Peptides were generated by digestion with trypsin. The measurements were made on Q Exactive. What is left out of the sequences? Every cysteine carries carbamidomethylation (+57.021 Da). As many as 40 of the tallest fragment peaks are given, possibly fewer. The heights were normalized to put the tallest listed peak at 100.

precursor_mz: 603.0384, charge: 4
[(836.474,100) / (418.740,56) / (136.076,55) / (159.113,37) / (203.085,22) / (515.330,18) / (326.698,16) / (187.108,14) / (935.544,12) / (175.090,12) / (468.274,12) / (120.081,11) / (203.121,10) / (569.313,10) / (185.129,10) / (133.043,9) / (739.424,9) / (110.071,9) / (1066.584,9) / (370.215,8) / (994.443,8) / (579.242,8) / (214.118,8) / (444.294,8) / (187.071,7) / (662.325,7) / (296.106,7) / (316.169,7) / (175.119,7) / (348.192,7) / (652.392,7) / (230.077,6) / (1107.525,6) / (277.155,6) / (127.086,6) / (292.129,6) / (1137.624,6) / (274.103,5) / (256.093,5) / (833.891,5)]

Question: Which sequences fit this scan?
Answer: SVDNYQECYLAMVPSHAVVAR
Chance of being right: 0.99

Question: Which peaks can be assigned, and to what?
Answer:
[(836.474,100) y8 / (418.740,56) y8++ / (136.076,55) immonium Y / (159.113,37) a2 / (203.085,22) int AM / (515.330,18) y5 / (326.698,16) y6++ / (187.108,14) b2 / (935.544,12) y9 / (175.090,12) int AM-CO / (468.274,12) y9++ / (120.081,11) unknown / (203.121,10) unknown / (569.313,10) y11++ / (185.129,10) int LA / (133.043,9) immonium C(cam) / (739.424,9) y7 / (110.071,9) immonium H / (1066.584,9) y10 / (370.215,8) y7++ / (994.443,8) unknown / (579.242,8) b5 / (214.118,8) unknown / (444.294,8) y4 / (187.071,7) unknown / (662.325,7) unknown / (296.106,7) unknown / (316.169,7) int LAM / (175.119,7) y1 / (348.192,7) int YLA / (652.392,7) y6 / (230.077,6) int DN / (1107.525,6) unknown / (277.155,6) int YL / (127.086,6) unknown / (292.129,6) int YQ / (1137.624,6) y11 / (274.103,5) unknown / (256.093,5) unknown / (833.891,5) unknown]

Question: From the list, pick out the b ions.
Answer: b2 and b5.

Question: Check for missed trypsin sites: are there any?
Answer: None present.

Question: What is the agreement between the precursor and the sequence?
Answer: Calculated m/z: 603.0386; error: -0.3 ppm.